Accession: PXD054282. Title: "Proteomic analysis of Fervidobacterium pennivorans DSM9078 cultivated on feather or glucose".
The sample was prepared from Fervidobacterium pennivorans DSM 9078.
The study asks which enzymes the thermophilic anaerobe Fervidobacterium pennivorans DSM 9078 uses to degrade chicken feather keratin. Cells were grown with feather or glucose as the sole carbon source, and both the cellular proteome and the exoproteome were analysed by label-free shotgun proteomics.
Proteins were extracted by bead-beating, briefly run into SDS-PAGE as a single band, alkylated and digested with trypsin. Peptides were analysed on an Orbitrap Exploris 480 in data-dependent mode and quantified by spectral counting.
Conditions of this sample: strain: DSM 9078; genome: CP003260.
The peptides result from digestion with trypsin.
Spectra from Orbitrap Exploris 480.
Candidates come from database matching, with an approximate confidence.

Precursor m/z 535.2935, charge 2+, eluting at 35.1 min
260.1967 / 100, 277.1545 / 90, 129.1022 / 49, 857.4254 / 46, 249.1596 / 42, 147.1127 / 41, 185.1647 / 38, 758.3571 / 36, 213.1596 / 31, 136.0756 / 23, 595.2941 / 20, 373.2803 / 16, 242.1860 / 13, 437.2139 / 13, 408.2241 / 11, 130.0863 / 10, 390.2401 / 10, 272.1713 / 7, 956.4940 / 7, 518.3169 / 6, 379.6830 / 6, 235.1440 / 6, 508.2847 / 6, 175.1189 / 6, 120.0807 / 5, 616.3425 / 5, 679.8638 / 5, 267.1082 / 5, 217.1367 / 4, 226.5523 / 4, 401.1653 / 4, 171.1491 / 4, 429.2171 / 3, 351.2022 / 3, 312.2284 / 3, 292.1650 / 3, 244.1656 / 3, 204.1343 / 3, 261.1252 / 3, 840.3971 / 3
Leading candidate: IVVYGEHPR - 99%
PTMs: none
Formula: C49H76N14O13
Mass error: +0.8 ppm
Matched intensity: 33%
Cleavages seen: 6 of 8
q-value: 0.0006
Protein: Iron-only hydrogenase maturation protein HydG (Ferpe_0289, H9UA87)
Residues: 138-146
Organism: Fervidobacterium pennivorans
Termini: one end was not made by the enzyme
Order taken from the database: G5-H7
Peak assignments: 136.08 -> imm. Y; 175.12 -> y1; 185.16 -> a2; 213.16 -> b2; 261.13 -> y4-NH3++; 272.17 -> y2; 312.23 -> b3; 379.68 -> y6++; 429.22 -> y7++; 595.29 -> y5; 758.36 -> y6; 840.40 -> y7-NH3; 857.43 -> y7; 956.49 -> y8